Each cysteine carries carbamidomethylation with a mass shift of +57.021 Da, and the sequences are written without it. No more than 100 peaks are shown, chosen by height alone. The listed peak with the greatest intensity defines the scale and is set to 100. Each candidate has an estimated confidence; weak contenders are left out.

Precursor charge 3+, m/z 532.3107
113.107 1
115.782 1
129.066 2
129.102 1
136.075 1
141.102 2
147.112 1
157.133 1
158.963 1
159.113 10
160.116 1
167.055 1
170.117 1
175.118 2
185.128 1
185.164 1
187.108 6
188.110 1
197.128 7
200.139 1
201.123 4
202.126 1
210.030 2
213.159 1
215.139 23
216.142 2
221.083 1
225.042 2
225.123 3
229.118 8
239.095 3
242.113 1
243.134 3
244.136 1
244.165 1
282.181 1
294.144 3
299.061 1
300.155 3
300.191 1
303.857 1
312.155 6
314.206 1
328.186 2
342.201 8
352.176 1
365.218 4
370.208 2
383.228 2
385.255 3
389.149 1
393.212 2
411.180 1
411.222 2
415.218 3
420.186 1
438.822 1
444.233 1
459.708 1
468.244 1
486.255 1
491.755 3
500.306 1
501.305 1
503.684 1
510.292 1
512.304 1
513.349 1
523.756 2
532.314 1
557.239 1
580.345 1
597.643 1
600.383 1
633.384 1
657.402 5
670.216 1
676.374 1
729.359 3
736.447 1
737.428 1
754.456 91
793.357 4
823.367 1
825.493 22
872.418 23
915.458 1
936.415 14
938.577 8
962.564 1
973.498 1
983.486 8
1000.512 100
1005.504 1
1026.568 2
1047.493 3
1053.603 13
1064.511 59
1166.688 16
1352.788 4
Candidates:
#1 EISVLDLAPGSKPIR: 99%
Elemental formula: C71H123N19O22; Calculated mass: 1593.9090 Da; Intensity explained: 42%; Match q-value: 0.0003; From protein: 50S ribosomal protein L4p (rpl4p, A0A060HNB3); Location: 232-246; Protein's organism: Nitrososphaera viennensis; Precursor neutral mass: 1593.910 Da; Order not shown by the fragments: E1-I2, P13-I14
Identified fragments: [(175.118, "y1"), (215.139, "a2"), (216.142, "a2 iso1"), (225.123, "b2-H2O"), (242.113, "int PGS"), (243.134, "b2"), (244.136, "b2 iso1"), (282.181, "int LAP"), (300.155, "int DLA"), (300.191, "int ISV"), (312.155, "b3-H2O"), (328.186, "int VLD"), (342.201, "int LDL"), (370.208, "int PGSK"), (385.255, "y3"), (411.222, "b4-H2O"), (415.218, "int SVLD"), (513.349, "y4"), (580.345, "int PGSKPI"), (600.383, "y5"), (633.384, "y12^2"), (657.402, "y6"), (736.447, "y7-H2O"), (737.428, "y7-NH3"), (754.456, "y7"), (825.493, "y8"), (938.577, "y9"), (1053.603, "y10"), (1166.688, "y11"), (1352.788, "y13")]

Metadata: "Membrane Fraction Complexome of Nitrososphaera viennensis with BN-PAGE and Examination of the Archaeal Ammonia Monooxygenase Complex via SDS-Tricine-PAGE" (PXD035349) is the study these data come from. Species sampled: Nitrososphaera viennensis EN76. Enzyme: trypsin. Analysis was carried out on Q Exactive HF. Peaks come from MaxQuant's processed lists, in which most multiply charged fragments are given as 1+.